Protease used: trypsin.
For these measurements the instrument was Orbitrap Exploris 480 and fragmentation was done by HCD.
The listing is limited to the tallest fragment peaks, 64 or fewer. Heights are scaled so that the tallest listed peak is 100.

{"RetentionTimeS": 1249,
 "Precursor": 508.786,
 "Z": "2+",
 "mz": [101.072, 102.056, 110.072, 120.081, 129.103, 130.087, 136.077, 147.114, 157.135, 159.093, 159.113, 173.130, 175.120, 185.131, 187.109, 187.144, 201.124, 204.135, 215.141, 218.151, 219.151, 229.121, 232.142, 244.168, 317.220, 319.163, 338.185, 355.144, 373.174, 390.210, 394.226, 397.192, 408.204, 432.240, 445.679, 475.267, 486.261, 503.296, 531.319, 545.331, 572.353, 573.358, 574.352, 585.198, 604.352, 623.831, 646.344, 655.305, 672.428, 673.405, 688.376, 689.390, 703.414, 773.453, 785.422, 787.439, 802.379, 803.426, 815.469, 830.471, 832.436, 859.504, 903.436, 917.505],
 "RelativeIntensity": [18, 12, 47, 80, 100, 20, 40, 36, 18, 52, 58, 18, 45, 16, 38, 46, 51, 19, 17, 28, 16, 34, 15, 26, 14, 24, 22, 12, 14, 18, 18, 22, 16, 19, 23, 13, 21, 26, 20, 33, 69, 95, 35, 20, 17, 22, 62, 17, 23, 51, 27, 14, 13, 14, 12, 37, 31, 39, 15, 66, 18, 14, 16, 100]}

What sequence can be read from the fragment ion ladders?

Precursor: m/z 508.786; charge: 2+; neutral mass: 1015.557 Da.

y ladder as read from the C-terminus, with water plus a proton (19.018) as the base:
y1 147.114: +128.096 = K
y2 204.135: +57.021 = G
y3 319.163: +115.028 = D
y4 432.240: +113.077 = L/I
y5 545.331: +113.091 = L/I
y7 773.453: +228.122 = a gap (could be D + L/I, or E + V, in either order)
y8 830.471: +57.018 = G
y9 917.505: +87.034 = S
MH+ minus the last y ion: 99.06 = V

That gives VSG{228.122}LLDGK; these steps do not settle the rest. Each L may be isoleucine.

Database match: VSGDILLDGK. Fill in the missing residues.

DI weighs 228.111, for the gap of 228.122.
The peptide's calculated mass is 1015.555 Da.

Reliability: 0.99
Peak annotations:
m/z 129.103: y1-H2O
m/z 130.087: y1-NH3
m/z 147.114: y1
m/z 159.113: a2
m/z 187.109: b2
m/z 204.135: y2
m/z 319.163: y3
m/z 373.174: SGDI internal
m/z 432.240: y4
m/z 545.331: y5
m/z 773.453: y7
m/z 830.471: y8
m/z 917.505: y9